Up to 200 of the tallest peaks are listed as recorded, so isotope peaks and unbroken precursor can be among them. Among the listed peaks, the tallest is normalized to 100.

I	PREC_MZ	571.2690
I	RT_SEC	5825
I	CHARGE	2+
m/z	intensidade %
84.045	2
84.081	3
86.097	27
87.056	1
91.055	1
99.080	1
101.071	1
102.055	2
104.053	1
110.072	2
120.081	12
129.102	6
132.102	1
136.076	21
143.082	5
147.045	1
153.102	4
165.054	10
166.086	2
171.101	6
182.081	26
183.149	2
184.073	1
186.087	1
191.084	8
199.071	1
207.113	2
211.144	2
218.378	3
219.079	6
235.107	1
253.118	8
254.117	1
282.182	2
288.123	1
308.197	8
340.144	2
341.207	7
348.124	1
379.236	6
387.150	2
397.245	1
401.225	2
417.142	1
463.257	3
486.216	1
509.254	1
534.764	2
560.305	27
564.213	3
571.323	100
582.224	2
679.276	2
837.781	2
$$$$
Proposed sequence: SMESFPPLAY
Confidence: very likely
Cleavages seen: 6 of 9 | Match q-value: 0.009 | Source protein: Protein PRRC1 (PRRC1, Q96M27) | Residues: 47-56 | Organism: Homo sapiens | Measured neutral mass: 1140.523 Da | Residues the ladder does not order: S1-M2, S4-F5, P7-L8
Ion assignments: 84.045 [imm E-H2O]; 86.097 [imm L/I]; 102.055 [imm E]; 104.053 [imm M]; 120.081 [imm F]; 136.076 [imm Y]; 182.081 [y1]; 183.149 [int(PL-CO)]; 191.084 [a2]; 211.144 [int(PL)]; 219.079 [b2]; 235.107 [y2-H2O]; 253.118 [y2]; 282.182 [int(PLA)]; 308.197 [int(PPL)]; 348.124 [b3]; 379.236 [int(PPLA)]; 417.142 [b4-H2O]; 463.257 [y4]; 560.305 [y5]; 564.213 [b5-H2O]; 582.224 [b5]; 679.276 [b6]

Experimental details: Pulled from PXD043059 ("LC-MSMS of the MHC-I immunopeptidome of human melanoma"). The sample was prepared from Homo sapiens. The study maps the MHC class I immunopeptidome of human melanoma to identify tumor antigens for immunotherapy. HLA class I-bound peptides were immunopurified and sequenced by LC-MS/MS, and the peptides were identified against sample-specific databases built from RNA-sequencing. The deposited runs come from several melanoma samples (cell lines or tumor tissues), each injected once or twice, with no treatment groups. The sample: extract: MHC class I immunoprecipitated peptides. No digest: the peptides were measured without adding a protease. These spectra were measured on orbitrap.